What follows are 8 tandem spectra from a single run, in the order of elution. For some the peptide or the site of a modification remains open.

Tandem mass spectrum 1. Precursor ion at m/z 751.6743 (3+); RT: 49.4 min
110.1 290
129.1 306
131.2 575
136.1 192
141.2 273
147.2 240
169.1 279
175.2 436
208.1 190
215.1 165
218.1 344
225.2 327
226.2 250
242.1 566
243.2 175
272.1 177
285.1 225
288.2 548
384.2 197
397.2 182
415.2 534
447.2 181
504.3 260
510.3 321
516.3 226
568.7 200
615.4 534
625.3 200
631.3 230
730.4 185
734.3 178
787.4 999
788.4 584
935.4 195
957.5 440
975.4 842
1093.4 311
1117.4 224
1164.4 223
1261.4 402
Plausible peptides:
1) M[+15.9949]HVHDE[+14.0157]NNEC[+57.0215]GIGDVVEIR | 70%
2) M[+15.9949]HVHD[+14.0157]ENNEC[+57.0215]GIGDVVEIR | 10%
Assignments for the leading candidate: {"y1": 175.2, "y2": 288.2, "y4": 516.3, "y5": 615.4, "y6": 730.4, "y7": 787.4, "y9": 957.5, "y10": 1117.4, "y16 2+": 935.4, "b2": 285.1, "b3": 384.2, "b7 2+": 447.2, "b8 2+": 504.3, "b9 2+": 568.7, "imm(H)": 110.1, "y7 isotope": 788.4}

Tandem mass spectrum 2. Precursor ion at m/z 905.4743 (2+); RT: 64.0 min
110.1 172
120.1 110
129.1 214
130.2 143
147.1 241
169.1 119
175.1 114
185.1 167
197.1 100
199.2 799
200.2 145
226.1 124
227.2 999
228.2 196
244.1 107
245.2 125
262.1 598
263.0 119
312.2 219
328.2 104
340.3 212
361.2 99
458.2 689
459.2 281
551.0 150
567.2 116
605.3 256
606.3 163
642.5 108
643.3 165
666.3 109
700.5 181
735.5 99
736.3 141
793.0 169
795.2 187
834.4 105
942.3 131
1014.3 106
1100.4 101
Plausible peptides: unidentified

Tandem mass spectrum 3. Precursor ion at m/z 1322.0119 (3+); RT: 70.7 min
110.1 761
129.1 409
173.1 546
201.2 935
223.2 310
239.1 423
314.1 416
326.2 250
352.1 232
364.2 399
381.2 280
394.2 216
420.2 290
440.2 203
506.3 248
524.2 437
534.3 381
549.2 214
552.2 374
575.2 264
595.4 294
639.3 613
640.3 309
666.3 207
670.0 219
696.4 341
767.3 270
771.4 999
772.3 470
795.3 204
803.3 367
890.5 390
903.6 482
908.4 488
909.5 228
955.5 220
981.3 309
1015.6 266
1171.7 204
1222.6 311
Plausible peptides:
1) TVLTHSGVLYVTDDGKHIIQGPMYDVSGAHPVNVTNK picked at isotope +1 | 85%
Modified residues: none | Elemental formula: C175H276N48O55S | Cleavages seen: 9 of 36
Assignments: {"y5": 575.2, "y7": 771.4, "y12": 1222.6, "b2": 201.2, "b3": 314.1, "b5": 552.2, "b6": 639.3, "b7": 696.4, "b8": 795.3, "y1-H2O": 129.1, "a2": 173.1, "a8": 767.3, "y8 or b9": 908.4, "imm(H)": 110.1, "b6 isotope": 640.3, "y7 isotope": 772.3}

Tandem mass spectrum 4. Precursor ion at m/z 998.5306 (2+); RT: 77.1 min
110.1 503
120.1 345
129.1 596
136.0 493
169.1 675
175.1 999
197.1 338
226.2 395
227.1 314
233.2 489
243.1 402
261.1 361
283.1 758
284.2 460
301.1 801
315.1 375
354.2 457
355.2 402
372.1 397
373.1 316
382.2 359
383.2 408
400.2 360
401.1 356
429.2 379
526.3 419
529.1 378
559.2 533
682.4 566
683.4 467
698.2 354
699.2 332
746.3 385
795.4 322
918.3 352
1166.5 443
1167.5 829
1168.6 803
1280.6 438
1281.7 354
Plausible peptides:
1) EGNVEWLGSNLLGVHTIR picked at isotope +2 | 90%
Modified residues: none | Elemental formula: C88H140N26O27 | Cleavages seen: 8 of 17 | Protein match: Uncharacterized protein (SPN3US_0262, G5DF05)
Assignments: {"y1": 175.1, "y4": 526.3, "y6": 682.4, "y7": 795.4, "y11": 1166.5, "b3": 301.1, "b4": 400.2, "b5": 529.1, "b2-H2O": 169.1, "b3-H2O": 283.1, "b4-H2O": 382.2, "imm(H)": 110.1}

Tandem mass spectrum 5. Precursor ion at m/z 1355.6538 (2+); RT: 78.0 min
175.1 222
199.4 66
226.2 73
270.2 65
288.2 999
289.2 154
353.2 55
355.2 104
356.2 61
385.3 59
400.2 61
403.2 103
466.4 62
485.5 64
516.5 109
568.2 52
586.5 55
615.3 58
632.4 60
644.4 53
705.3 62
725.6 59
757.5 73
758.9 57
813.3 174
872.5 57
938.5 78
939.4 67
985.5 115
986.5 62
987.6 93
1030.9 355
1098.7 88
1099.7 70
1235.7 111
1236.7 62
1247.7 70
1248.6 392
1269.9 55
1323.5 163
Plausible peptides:
1) ASENM[+15.9949]TPQEYIGHHLNN[+0.9840]LQLDLR | 60%
2) ASENM[+15.9949]TPQ[+0.9840]EYIGHHLNNLQLDLR | 15%
3) ASENM[+15.9949]TPQEYIGHHLN[+0.9840]NLQLDLR | 5%
Assignments for the leading candidate: {"y1": 175.1, "y3": 403.2, "y4": 516.5, "y5": 644.4, "y6": 757.5, "y7": 872.5, "y17 2+": 1030.9, "b6-H2O": 632.4, "b9-NH3": 987.6, "y2 or b3": 288.2}

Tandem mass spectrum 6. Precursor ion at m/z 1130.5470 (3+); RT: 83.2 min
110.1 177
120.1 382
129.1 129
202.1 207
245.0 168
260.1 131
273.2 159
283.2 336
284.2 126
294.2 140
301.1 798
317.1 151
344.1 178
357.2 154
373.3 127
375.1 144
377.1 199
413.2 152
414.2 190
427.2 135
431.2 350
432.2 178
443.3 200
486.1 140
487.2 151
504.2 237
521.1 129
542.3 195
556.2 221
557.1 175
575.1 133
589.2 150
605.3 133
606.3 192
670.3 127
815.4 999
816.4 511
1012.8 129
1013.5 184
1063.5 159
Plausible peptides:
1) FNDSGIVGC[+57.0215]LTVTPYYN[+0.9840]RPTQEGLFQHFK | 20%
2) FNDSGIVGC[+57.0215]LTVTPYYNRPTQEGLFQ[+0.9840]HFK | 15%
3) FNDSGIVGC[+57.0215]LTVTPYYNRPTQ[+0.9840]EGLFQHFK | 15%
Assignments for the leading candidate: {"y2": 294.2, "y3": 431.2, "y16 2+": 1013.5, "b3": 377.1, "b5": 521.1, "b10": 1063.5, "y1-H2O": 129.1, "y3-H2O": 413.2, "y3-NH3": 414.2, "y4-NH3": 542.3, "b2-NH3": 245.0, "b5-NH3": 504.2, "a6": 606.3, "imm(H)": 110.1, "imm(F)": 120.1}

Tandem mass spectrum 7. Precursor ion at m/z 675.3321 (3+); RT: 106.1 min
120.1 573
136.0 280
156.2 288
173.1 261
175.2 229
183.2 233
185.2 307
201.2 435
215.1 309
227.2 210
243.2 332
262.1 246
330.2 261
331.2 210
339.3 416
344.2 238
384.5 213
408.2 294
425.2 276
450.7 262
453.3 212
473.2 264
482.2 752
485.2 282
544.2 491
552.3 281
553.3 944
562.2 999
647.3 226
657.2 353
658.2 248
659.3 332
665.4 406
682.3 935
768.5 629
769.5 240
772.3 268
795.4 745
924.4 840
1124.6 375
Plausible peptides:
1) [+42.0106]-WDFAPLQSLELEAGYSR | 85%
Modified residues: acetylation on the N-terminus | Elemental formula: C93H134N22O29 | Cleavages seen: 13 of 16
Assignments: {"y1": 175.2, "y2": 262.1, "y3": 425.2, "y4": 482.2, "y5": 553.3, "y6": 682.3, "y7": 795.4, "y8": 924.4, "y10": 1124.6, "b2": 344.2, "b4": 562.2, "b5": 659.3, "b5 2+": 330.2, "b6": 772.3, "b7 2+": 450.7, "y3-NH3": 408.2, "b3-H2O": 473.2, "b4-H2O": 544.2, "b8-H2O 2+": 485.2, "a1": 201.2, "imm(F)": 120.1, "imm(Y)": 136.0}

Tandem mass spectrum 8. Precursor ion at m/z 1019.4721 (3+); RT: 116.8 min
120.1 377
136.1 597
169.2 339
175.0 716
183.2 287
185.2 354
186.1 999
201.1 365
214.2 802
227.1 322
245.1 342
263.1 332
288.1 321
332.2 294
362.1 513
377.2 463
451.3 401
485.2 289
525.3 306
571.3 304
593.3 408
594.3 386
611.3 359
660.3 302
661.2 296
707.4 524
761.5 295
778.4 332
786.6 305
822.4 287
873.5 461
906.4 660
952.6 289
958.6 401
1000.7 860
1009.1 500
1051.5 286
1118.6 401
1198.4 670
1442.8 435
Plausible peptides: unidentified

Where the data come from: Source species: Salmonella phage SPN3US. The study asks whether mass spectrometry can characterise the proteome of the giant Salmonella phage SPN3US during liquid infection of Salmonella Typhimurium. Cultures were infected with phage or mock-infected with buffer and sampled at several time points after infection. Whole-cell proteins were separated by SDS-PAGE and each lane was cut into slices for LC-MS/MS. The sample: material: cells; medium: M9CA medium with glucose. The protease here was trypsin. The instrument in this experiment was Orbitrap Fusion Lumos. MS2 resolution: low (0.5 m/z tolerance).